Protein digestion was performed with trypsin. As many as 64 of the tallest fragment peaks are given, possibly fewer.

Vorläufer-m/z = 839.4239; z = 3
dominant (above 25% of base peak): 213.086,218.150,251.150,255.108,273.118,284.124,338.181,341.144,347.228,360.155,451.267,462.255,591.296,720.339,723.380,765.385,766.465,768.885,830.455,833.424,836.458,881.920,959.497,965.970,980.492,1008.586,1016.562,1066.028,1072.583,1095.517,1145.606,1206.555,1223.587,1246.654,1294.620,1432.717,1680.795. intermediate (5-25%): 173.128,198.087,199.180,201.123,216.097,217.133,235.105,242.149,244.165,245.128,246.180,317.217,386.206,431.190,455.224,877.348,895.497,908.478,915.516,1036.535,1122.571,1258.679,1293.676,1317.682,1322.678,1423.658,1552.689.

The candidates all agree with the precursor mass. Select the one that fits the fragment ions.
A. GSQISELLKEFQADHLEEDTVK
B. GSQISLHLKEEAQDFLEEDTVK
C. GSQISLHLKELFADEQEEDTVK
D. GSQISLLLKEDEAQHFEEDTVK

B

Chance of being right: 99%
Peak labels: 173.128 int. IS-CO; 198.087 int. SQ-H2O; 201.123 int. IS; 216.097 int. SQ; 242.149 int. QI; 246.180 y2; 251.150 int. LH; 255.108 b3-H2O; 273.118 b3; 338.181 int. SLH; 347.228 y3; 386.206 b4; 451.267 int. ISLH; 455.224 b5-H2O; 462.255 y4; 591.296 y5; 720.339 y6; 723.380 b7; 768.885 b14 2+; 833.424 y7; 836.458 b8; 965.970 y16 2+; 980.492 y8; 1066.028 y18 2+; 1095.517 y9; 1122.571 y19 2+; 1206.555 y10-NH3; 1223.587 y10; 1293.676 b12; 1294.620 y11; 1423.658 y12; 1552.689 y13; 1680.795 y14